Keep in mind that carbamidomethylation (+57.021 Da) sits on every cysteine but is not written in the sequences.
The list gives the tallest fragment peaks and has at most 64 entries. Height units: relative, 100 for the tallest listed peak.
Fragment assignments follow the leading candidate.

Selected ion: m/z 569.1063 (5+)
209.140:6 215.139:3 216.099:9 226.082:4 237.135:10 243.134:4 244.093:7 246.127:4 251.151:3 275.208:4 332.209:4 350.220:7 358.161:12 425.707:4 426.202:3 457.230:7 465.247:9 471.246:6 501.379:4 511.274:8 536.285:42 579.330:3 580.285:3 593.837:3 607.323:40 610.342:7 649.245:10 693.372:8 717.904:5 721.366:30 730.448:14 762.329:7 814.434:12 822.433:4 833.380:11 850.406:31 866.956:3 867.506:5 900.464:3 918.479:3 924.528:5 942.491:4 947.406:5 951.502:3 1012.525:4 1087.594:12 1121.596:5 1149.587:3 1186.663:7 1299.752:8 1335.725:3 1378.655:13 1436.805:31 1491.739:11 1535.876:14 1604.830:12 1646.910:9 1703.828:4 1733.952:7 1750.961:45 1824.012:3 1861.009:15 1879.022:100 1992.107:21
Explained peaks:
* 209.14 = a2
* 215.14 = internal EL-CO
* 216.10 = internal SQ
* 226.08 = internal NE-H2O
* 237.14 = b2
* 243.13 = internal EL
* 244.09 = internal NE
* 251.15 = internal HL
* 275.21 = y2
* 332.21 = b3-H2O
* 350.22 = b3
* 425.71 = b8++
* 465.25 = b4
* 501.38 = y4
* 536.29 = b5
* 579.33 = a6
* 593.84 = y11++
* 607.32 = b6
* 693.37 = a7
* 721.37 = b7
* 730.45 = y7
* 833.38 = b8-NH3
* 850.41 = b8
* 867.51 = y8
* 924.53 = y9
* 1087.59 = y10
* 1186.66 = y11
* 1299.75 = y12
* 1436.81 = y13
* 1535.88 = y14
* 1646.91 = y15-NH3
* 1733.95 = y16-NH3
* 1750.96 = y16
* 1861.01 = y18-H2O
* 1879.02 = y18
* 1992.11 = y19
Likeliest peptide: HVIDAANELGASQVHLVYGHGGDLLKK [0.99]
Error: +0.6 ppm
Matched intensity: 76%
Bond coverage: 19 of 26
Organism: Enterobacter cloacae
Neutral mass: 2840.495 Da
Order not shown by the fragments: H1-V2, G10-A11, S12-Q13, G21-D23

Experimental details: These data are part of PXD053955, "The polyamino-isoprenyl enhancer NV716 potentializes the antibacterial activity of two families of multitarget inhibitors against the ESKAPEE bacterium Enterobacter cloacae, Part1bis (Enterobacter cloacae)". The origin of the sample is Enterobacter cloacae. Sample conditions: strain: ATCC 23355; material: cell lysate; extract: streptavidin enrichment of click-labelled proteins. Proteins were digested with trypsin. Spectra were acquired on Q Exactive Plus. Note that fragments of known charge are reported as if singly charged.